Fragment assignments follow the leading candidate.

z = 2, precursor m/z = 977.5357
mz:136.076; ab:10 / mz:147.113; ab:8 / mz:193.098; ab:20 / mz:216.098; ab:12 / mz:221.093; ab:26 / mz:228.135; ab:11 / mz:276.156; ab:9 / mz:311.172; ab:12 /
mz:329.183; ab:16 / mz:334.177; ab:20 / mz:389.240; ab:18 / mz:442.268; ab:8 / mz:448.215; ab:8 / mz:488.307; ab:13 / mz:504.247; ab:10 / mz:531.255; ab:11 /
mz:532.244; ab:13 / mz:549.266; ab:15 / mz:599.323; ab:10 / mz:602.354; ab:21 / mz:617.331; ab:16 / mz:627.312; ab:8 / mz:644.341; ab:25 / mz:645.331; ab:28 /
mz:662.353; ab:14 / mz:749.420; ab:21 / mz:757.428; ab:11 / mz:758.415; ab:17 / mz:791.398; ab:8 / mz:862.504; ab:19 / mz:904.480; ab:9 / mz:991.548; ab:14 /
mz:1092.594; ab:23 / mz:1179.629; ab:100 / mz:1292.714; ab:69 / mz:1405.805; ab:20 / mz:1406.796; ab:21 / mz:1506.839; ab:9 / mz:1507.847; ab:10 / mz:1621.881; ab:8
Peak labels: 147.113 -> y1 +K, 276.156 -> y2 +E, 389.240 -> y3 +L, 488.307 -> y4 +V, 602.354 -> y5 +N, 749.420 -> y6 +F, 862.504 -> y7 +L, 991.548 -> y8 +E, 1092.594 -> y9 +T, 1179.629 -> y10 +S, 1292.714 -> y11 +I, 1405.805 -> y12 +L, 1506.839 -> y13 +T, 221.093 -> b2 +GY, 334.177 -> b3 +L, 448.215 -> b4 +N, 549.266 -> b5 +T, 662.353 -> b6 +L, 531.255 -> b5-H2O, 532.244 -> b5-NH3, 644.341 -> b6-H2O, 645.331 -> b6-NH3, 757.428 -> b7-H2O, 758.415 -> b7-NH3, 193.098 -> a2, 216.098 -> int. NT, 228.135 -> int. LN, 311.172 -> int. LNT-H2O, 329.183 -> int. LNT, 442.268 -> int. LNTL, 504.247 -> int. ELFN, 136.076 -> immonium Y, 1406.796 -> y12+i, 1507.847 -> y13+i
Assignment: GYLNTLISTELFNVLEK
ID confidence: high
Chemical formula: C90H144N20O28
Monoisotopic mass: 1953.0459 Da
Precursor error: +5.6 ppm
Share of listed intensity explained: 92%
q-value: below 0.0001
Protein: Phosphoribosylaminoimidazole-succinocarboxamide synthase (purC, Q6LZT3)
Organism: Methanococcus maripaludis
Observed mass: 1953.057 Da

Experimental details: Species in the dataset: Nitratidesulfovibrio vulgaris str. Hildenborough and Methanococcus maripaludis S2. Sample conditions: treatment: monoculture; material: whole cells; medium: CCMA medium, anaerobic, 37 °C; time: stationary phase. Proteolytic enzyme: trypsin. The instrument was Orbitrap Exploris 480, and the fragmentation method was HCD.